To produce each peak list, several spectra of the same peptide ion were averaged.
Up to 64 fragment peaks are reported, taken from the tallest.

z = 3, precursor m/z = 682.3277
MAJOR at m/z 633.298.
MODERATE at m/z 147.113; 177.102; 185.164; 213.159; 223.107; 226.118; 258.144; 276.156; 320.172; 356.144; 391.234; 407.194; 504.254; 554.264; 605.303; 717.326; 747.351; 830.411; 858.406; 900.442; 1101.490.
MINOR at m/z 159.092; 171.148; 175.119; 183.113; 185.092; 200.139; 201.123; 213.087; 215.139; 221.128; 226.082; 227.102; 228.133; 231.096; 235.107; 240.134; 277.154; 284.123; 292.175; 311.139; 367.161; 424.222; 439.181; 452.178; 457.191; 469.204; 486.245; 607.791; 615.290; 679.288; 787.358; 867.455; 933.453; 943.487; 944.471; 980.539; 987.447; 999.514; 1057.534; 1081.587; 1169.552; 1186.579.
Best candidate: RYPSEPQEN[+0.9840]LLYFMEK
P(correct): 0.99
Other possibilities: none
Modified residues: deamidation on N9 | Chemical formula: C93H137N21O29S | Monoisotopic mass: 2043.9612 Da | Intensity explained: 56% | Cleavages seen: 12 of 15 | Protein: Uncharacterized protein YcgB (ycgB, P29013) | Protein positions: 234-249 | Stretches of unproven order: R1-Y2, P3-S4, P6-Q7
Peak identities: 147.113 y1+, 185.092 int PS, 226.118 int PQ, 227.102 int EP, 258.144 y2-H2O+, 276.156 y2+, 277.154 int LY, 292.175 a2+, 311.139 int YF, 320.172 b2+, 407.194 y3+, 424.222 int LYF, 486.245 b4-H2O+, 504.254 b4+, 554.264 y4+, 605.303 a5+, 615.290 b5-H2O+, 633.298 b5+, 717.326 y5+, 830.411 y6+, 858.406 b7+, 943.487 y7+, 987.447 b8+, 1169.552 y9-H2O+

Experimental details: The sample analysed here came from Escherichia coli. Note that fragmentation was by HCD.